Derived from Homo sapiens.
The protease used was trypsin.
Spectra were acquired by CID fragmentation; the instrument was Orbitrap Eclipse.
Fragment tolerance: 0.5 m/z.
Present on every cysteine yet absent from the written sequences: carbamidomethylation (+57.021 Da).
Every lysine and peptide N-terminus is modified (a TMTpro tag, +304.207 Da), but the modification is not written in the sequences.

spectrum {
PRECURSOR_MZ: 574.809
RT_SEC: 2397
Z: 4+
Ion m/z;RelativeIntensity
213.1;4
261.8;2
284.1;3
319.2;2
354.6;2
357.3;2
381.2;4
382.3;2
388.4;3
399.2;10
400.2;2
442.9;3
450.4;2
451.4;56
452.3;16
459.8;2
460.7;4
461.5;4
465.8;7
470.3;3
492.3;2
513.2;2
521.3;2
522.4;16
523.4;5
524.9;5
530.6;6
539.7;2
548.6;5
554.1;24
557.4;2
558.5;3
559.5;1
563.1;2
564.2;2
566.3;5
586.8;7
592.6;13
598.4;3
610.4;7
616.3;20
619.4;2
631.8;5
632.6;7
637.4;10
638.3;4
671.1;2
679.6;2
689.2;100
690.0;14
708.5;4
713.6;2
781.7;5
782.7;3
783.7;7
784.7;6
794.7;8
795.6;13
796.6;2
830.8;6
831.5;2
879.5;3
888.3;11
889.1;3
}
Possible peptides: {"GTVRPANDFNPDADAK": 0.90}
Modified residues: only the fixed ones
Explained intensity: 49%
Bonds covered: 7 of 15
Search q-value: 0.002
Source protein: Annexin A6 (ANXA6, P08133)
Protein positions: 355-370
Ion assignments: 451.4: y(1) +K, 522.4: y(2) +A, 637.4: y(3) +D, 708.5: y(4) +A, 558.5: b(8)^2, 631.8: b(9)^2 +F, 689.2: b(10)^2 +N, 794.7: b(12)^2 +PD, 888.3: b(14)^2 +AD, 452.3: y(1) isotope, 523.4: y(2) isotope, 638.3: y(3) isotope